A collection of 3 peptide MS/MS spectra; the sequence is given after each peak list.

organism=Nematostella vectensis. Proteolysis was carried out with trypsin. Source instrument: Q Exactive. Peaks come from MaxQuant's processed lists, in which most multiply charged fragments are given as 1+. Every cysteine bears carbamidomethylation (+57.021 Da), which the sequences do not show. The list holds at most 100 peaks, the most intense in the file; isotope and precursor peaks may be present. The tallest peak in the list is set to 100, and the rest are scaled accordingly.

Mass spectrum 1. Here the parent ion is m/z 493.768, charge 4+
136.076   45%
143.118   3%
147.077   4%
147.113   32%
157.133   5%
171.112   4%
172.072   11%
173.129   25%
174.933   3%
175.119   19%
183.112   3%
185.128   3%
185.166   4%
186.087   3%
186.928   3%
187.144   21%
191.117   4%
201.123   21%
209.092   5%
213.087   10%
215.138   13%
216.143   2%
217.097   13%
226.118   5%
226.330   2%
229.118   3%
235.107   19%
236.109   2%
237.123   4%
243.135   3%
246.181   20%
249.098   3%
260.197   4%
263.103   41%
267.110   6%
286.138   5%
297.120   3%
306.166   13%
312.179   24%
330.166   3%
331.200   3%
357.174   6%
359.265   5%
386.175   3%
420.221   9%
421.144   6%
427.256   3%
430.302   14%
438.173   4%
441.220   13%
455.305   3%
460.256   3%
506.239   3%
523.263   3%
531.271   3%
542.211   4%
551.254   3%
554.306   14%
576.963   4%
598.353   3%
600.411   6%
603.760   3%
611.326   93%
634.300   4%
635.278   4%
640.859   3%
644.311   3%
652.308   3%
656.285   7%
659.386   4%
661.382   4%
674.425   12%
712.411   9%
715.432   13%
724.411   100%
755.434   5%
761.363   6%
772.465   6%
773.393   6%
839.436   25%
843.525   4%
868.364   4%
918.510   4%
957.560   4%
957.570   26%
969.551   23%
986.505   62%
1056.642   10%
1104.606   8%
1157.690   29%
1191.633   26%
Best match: GNEHITYTVNKDGIAIVK
Conf.: confident
Modifications: none
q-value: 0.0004
Ion assignments: imm. Y = 136.076 | y1 = 147.113 | b2 = 172.072 | y2 = 246.181 | DGI internal = 286.138 | DGIA internal = 357.174 | y3 = 359.265 | b4-NH3 = 421.144 | y4 = 430.302 | b4 = 438.173 | a5 = 523.263 | b5 = 551.254 | y6 = 600.411 | b6-H2O = 634.300 | b6-NH3 = 635.278 | b6 = 652.308 | y7 = 715.432 | y8 = 843.525 | y9 = 957.570 | y10 = 1056.642 | y11 = 1157.690

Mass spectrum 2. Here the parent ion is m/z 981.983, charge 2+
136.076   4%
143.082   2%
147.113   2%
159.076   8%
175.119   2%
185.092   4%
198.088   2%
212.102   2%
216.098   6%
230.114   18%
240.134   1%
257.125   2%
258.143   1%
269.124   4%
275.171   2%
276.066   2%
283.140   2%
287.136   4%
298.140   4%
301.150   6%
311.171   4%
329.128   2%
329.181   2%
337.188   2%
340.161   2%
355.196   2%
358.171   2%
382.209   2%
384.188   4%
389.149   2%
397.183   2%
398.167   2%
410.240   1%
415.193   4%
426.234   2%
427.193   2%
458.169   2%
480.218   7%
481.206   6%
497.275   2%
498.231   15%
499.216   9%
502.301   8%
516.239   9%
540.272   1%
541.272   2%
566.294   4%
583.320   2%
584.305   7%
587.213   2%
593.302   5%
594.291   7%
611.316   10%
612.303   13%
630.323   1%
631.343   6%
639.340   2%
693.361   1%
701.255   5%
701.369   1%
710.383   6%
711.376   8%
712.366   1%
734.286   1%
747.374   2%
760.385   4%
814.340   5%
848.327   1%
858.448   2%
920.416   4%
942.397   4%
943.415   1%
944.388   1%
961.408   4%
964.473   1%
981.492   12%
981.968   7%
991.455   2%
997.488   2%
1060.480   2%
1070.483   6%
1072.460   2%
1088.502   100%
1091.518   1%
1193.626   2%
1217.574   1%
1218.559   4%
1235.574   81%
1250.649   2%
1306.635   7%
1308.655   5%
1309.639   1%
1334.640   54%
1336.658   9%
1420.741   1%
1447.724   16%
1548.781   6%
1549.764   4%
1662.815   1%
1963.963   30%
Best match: SAAANTIVFPACEENLQK
Conf.: confident
Modifications: only the fixed ones
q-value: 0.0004
Ion assignments: AA internal = 143.082 | y1 = 147.113 | b2 = 159.076 | NT-H2O internal = 198.088 | b3-H2O = 212.102 | NT internal = 216.098 | b3 = 230.114 | AAN internal = 257.125 | y2-NH3 = 258.143 | ANT-H2O internal = 269.124 | y2 = 275.171 | b4-H2O = 283.140 | ANT internal = 287.136 | b4 = 301.150 | NTI-H2O internal = 311.171 | PAC internal = 329.128 | NTI internal = 329.181 | AANT internal = 358.171 | b5-H2O = 397.183 | b5-NH3 = 398.167 | b5 = 415.193 | PACE internal = 458.169 | b6-H2O = 498.231 | b6-NH3 = 499.216 | y4 = 502.301 | b6 = 516.239 | PACEE internal = 587.213 | b7-H2O = 611.316 | b7-NH3 = 612.303 | y5 = 631.343 | PACEEN internal = 701.255 | b8-H2O = 710.383 | y6 = 760.385 | y7 = 920.416 | y8 = 991.455 | y9-H2O = 1070.483 | y9 = 1088.502 | y10-H2O = 1217.574 | y10-NH3 = 1218.559 | y10 = 1235.574 | y11 = 1334.640 | y12 = 1447.724 | y13 = 1548.781 | y14 = 1662.815

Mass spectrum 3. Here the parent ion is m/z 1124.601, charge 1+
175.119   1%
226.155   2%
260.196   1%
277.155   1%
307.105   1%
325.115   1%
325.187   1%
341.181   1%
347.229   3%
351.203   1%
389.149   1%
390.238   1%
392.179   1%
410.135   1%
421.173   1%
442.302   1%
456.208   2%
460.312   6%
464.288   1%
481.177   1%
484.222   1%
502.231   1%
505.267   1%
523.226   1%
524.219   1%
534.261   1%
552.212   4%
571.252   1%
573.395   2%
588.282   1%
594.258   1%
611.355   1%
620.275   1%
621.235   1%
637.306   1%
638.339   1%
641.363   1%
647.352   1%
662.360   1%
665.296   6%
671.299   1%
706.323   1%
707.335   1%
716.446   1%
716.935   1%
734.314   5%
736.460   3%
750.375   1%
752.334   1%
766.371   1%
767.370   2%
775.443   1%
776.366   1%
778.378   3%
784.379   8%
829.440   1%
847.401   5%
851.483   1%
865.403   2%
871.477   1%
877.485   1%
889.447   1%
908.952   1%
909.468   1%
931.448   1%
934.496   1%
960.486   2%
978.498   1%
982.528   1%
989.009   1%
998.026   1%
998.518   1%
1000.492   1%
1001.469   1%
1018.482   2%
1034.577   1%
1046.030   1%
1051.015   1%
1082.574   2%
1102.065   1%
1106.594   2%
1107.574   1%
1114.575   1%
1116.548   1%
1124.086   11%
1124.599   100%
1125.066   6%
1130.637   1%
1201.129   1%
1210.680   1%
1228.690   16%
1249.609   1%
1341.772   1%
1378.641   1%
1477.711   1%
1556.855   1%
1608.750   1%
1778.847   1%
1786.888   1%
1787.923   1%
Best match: AAMDYILSIK
Conf.: confident
Modifications: none
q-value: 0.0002
Ion assignments: y2 = 260.196 | y3 = 347.229 | b4 = 389.149 | YIL internal = 390.238 | DYI internal = 392.179 | MDY internal = 410.135 | y4-H2O = 442.302 | y4 = 460.312 | AMDY internal = 481.177 | DYIL internal = 505.267 | MDYI internal = 523.226 | a5 = 524.219 | b5 = 552.212 | y5 = 573.395 | b6 = 665.296 | y6 = 736.460 | b7 = 778.378 | b8-H2O = 847.401 | y7 = 851.483 | b8 = 865.403 | b9-H2O = 960.486 | b9 = 978.498 | y8 = 982.528 | precursor-H2O = 1106.594 | precursor-NH3 = 1107.574 | precursor = 1124.599